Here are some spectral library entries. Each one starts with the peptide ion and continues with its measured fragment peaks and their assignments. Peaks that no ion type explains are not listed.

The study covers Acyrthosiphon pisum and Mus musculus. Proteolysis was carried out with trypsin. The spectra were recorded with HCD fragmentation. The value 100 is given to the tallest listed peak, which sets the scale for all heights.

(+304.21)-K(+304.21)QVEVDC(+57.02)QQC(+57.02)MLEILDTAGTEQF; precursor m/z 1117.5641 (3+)
120.081	22 Imm-F
166.086	21 y1
240.098	25 int. EQ-H2O
243.134	12 int. LE
258.109	15 int. EQ
276.135	43 y2-H2O
277.119	36 y2-NH3
294.145	22 y2
305.215	12 whole tag
547.347	21 b4²⁺
596.882	31 b5²⁺
654.395	43 b6²⁺
734.411	24 b7²⁺
737.517	17 b1
798.440	52 b8²⁺
862.469	74 b9²⁺
865.576	12 b2
933.973	16 b10-NH3²⁺
942.485	98 b10²⁺
964.645	14 b3
999.493	11 b11-NH3²⁺
1008.005	82 b11²⁺
1064.548	52 b12²⁺
1093.688	19 b4
1120.559	14 b13-NH3²⁺
1129.069	100 b13²⁺
1185.612	17 b14²⁺
1192.758	14 b5
1307.784	22 b6
ID confidence: near certain

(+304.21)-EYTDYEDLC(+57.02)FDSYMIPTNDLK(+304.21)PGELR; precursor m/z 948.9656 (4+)
120.081	26 Imm-F
136.076	53 Imm-Y
175.119	10 y1
251.103	8 int. SY
280.112	9 int. C(+57.02)F-CO
288.203	10 y2
293.114	4 int. YE
305.215	7 whole tag
308.107	5 int. C(+57.02)F
348.120	7 int. DSY-H2O
366.130	7 int. DSY
408.141	8 int. DYE
423.134	11 int. C(+57.02)FD
434.258	11 b1
558.858	10 y7²⁺
571.321	31 y5
597.321	12 b2
698.369	14 b3
723.918	4 y10²⁺
763.932	5 y11-NH3²⁺
772.443	100 y11²⁺
813.396	70 b4
828.985	19 y12²⁺
894.507	14 y13²⁺
973.565	11 int. PTNDLK(+304.21)
976.038	5 y14²⁺
976.459	24 b5
1003.625	4 y6
1019.551	6 y15²⁺
1077.068	5 y16²⁺
1105.503	17 b6
1116.708	9 y7
1220.530	60 b7
1333.615	25 b8
1493.644	7 b9
1543.879	41 y11
ID confidence: near certain

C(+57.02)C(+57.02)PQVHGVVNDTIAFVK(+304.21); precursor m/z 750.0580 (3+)
110.071	10 Imm-H
120.081	30 Imm-F
191.118	8 int. AF-CO
217.082	4 int. DT
219.113	6 int. AF
226.119	6 int. PQ
230.077	6 int. ND
293.074	10 a2
305.214	6 whole tag
313.114	9 int. NDT-H2O
321.069	37 b2
325.187	6 int. PQV
331.125	5 int. NDT
393.225	4 int. VHGV
420.168	7 b7²⁺
451.320	100 y1
462.246	7 int. PQVH
469.702	7 b8²⁺
519.236	5 b9²⁺
519.268	5 int. PQVHG
546.180	6 b4
550.388	78 y2
576.258	4 b10²⁺
618.336	14 int. PQVHGV
633.772	15 b11²⁺
645.248	8 b5
675.290	20 b12-H2O²⁺
684.295	12 b12²⁺
697.457	64 y3
768.494	66 y4
782.307	10 b6
839.329	11 b7
881.578	7 y5
910.403	6 a8
938.397	25 b8
1037.466	22 b9
1151.508	6 b10
1266.536	9 b11
1349.573	14 b12-H2O
1367.583	11 b12
ID confidence: near certain

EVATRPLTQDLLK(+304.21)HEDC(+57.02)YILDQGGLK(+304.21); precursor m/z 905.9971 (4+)
110.071	42 Imm-H
136.076	14 Imm-Y
201.123	16 a2
229.118	6 b2
244.093	6 int. QD
305.215	14 whole tag
451.320	100 y1
557.305	11 b5
564.404	22 y2
621.426	43 y3
636.373	13 b14³⁺
678.448	97 y4
679.388	14 b15³⁺
717.730	28 b16³⁺
771.073	43 b17³⁺
789.479	33 y5-NH3
806.506	25 y5
825.428	57 b18³⁺
863.122	25 b19³⁺
885.527	68 b13²⁺
900.818	8 b20³⁺
921.532	48 y6
939.160	26 b21³⁺
954.056	13 b14²⁺
1018.581	7 b15²⁺
1034.618	30 y7
1076.093	15 b16²⁺
1111.576	41 b10
1147.703	6 y8
1237.640	16 b18²⁺
1294.180	14 b19²⁺
1337.745	9 b12
1408.238	11 b21²⁺
ID confidence: near certain